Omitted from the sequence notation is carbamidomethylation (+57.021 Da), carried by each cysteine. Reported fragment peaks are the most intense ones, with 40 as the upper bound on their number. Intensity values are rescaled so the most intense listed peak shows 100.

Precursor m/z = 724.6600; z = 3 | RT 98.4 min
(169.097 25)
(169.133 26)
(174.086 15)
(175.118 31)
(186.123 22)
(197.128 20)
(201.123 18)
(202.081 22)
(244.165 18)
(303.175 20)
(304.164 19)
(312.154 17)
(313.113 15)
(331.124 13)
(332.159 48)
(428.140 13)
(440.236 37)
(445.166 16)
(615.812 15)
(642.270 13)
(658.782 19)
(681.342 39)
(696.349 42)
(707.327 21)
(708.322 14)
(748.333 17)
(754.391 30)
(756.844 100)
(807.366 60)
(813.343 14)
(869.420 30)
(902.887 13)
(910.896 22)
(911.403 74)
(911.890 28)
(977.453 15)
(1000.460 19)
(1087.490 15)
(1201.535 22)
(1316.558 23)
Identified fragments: PV-CO internal 169.13, a2 174.09, y1 175.12, PV internal 197.13, b2 202.08, y2 303.18, PVD internal 312.15, b3-NH3 313.11, SQD internal 331.12, b4-NH3 428.14, y3 440.24, b4 445.17, b6-NH3 642.27, y11^2+ 658.78, y12^2+ 708.32, y13-NH3^2+ 748.33, y6 754.39, y13^2+ 756.84, y14^2+ 807.37, y7 869.42, y8 1000.46, y9 1087.49, y10 1201.54, y11 1316.56
What it could be:
1. NSQDITPVDNSMDSNIHQR with an M+1 precursor | 85%
2. NSQ(+0.98)DITPVDNSMDSNIHQR | 5%
Calculated monoisotopic mass: 2169.9709 Da; Bonds covered: 14 of 18; Protein: Neogenin (NEO1, Q92859); Precursor neutral mass: 2170.958 Da (M+1 peak); Residues whose order the peaks leave open: N1-S2, Q3-D4, S14-I16

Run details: The specimen is from Homo sapiens. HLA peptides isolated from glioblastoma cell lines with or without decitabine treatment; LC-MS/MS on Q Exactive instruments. The sample: material: glioblastoma cell line cells. Method used for fragmentation: HCD.